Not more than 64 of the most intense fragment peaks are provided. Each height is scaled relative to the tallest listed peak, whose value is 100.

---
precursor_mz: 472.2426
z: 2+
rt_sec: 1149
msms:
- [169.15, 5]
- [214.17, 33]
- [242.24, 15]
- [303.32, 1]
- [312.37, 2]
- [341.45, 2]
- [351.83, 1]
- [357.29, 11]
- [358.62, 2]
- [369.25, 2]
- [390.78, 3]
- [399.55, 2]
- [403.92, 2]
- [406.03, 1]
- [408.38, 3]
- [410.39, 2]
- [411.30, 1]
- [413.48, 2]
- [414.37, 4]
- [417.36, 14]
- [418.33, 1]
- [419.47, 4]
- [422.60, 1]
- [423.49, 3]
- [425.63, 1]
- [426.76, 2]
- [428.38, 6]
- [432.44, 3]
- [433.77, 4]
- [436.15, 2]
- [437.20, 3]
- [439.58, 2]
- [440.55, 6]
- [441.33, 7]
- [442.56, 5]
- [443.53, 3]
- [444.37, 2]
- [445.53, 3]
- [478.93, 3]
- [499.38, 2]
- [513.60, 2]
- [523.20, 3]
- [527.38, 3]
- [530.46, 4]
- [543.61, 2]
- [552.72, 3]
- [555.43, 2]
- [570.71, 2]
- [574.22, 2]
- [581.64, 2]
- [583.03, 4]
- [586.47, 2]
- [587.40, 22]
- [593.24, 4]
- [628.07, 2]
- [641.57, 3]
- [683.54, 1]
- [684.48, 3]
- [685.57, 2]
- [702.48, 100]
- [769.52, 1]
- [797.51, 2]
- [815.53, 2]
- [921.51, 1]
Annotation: 417.36 is y(3), 530.46 is y(4), 587.40 is y(5), 702.48 is y(6), 408.38 is y(7)++, 242.24 is b(2), 357.29 is b(3), 414.37 is b(4), 527.38 is b(5), 641.57 is b(6), 684.48 is y(6)-H2O, 214.17 is a(2), 499.38 is a(5), 418.33 is y(3) isotope
Putative peptide: (+57.02)-AIDGINQR
Reliability: 0.85
Modifications: carbamidomethylation on the N-terminus
Formula: C38H66N14O14
Explained intensity: 64%
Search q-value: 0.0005
From protein: Cathelicidin antimicrobial peptide (CAMP, P49913)
Residues: 42-49
Taxon: Homo sapiens
Neutral mass: 942.471 Da

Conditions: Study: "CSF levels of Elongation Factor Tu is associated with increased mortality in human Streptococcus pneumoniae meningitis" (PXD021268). Sample organism: Homo sapiens. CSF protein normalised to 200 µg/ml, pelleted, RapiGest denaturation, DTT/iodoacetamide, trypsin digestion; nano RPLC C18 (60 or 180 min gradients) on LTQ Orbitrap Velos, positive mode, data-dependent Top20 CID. The sample: material: cerebrospinal fluid; clinical group: pneumococcal meningitis; time: hospital admission, before antibiotics. The peptides result from digestion with trypsin. Frag. method: CID. MS2 resolution: low (0.5 m/z tolerance).